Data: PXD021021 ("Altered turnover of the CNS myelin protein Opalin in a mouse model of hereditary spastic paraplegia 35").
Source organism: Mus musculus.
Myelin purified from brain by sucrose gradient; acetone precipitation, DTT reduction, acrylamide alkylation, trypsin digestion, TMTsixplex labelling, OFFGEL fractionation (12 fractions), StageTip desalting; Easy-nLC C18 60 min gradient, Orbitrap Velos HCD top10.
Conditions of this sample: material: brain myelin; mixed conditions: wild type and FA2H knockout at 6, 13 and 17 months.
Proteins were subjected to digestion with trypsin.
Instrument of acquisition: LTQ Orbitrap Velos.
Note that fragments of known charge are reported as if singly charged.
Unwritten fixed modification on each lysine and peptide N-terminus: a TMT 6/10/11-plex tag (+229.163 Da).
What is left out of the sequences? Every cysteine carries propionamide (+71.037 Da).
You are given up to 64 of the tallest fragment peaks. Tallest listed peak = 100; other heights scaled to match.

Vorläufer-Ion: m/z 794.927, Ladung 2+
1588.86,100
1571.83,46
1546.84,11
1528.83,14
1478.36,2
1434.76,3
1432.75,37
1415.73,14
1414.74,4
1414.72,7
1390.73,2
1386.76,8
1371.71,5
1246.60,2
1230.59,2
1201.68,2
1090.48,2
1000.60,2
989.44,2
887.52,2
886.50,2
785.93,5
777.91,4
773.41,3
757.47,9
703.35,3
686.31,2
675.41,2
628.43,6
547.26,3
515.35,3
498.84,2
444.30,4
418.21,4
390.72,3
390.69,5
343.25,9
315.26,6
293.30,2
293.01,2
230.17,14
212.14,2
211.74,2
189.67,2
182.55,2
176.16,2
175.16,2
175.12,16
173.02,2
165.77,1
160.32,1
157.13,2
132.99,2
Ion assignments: 175.12: y1 | 230.17: cleaved tag | 315.26: a1 | 343.25: b1 | 418.21: y3 | 444.30: b2 | 515.35: b3 | 547.26: y4 | 628.43: b4 | 686.31: y5-NH3 | 703.35: y5 | 757.47: b5 | 785.93: precursor-H2O(2+) | 886.50: b6 | 1246.60: y10 | 1414.74: b10 | 1588.86: precursor
Sequences that fit:
- LTALEERENER (confidence 99%)
Modified residues: only the fixed ones | Chemical formula: C63[13C]4H114N19[15N]O24 | Cleavages seen: 9 of 10 | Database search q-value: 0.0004 | From protein: Spectrin beta chain (Sptbn2, Q68FG2) | Taxon: Mus musculus | Measured neutral mass: 1587.839 Da | Order not shown by the fragments: N9-E10